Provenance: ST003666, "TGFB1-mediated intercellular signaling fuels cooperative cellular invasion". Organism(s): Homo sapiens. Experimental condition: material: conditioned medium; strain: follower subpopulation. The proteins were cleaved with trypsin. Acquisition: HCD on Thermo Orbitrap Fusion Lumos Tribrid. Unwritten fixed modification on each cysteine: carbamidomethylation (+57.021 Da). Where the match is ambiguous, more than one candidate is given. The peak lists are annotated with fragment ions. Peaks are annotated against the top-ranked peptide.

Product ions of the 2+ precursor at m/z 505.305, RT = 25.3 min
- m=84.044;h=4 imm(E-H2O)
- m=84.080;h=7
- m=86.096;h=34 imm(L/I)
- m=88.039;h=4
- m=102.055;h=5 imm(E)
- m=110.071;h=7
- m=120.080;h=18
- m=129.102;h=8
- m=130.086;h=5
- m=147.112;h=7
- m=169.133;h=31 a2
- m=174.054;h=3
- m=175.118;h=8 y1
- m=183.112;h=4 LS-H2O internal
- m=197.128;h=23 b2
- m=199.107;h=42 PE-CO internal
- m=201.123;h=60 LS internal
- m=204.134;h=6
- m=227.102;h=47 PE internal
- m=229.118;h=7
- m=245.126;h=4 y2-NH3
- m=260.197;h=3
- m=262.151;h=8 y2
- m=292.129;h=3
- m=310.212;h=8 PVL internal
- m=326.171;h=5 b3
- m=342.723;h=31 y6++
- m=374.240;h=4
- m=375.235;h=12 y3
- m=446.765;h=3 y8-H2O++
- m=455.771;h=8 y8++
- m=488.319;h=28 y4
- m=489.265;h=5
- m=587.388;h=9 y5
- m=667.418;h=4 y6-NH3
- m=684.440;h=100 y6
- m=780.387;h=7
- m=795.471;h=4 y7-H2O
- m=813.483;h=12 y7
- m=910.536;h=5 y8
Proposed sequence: VPEPVLLSR [near certain, 99%]
Modifications: none
Monoisotopic mass: 1008.5968 Da
Protein match: Transforming growth factor beta-1 proprotein (TGFB1, P01137)
Protein positions: 144-152
Organism: Homo sapiens
Neutral mass: 1008.595 Da
Peptide ends: one end was not made by the enzyme
Stretches of unproven order: none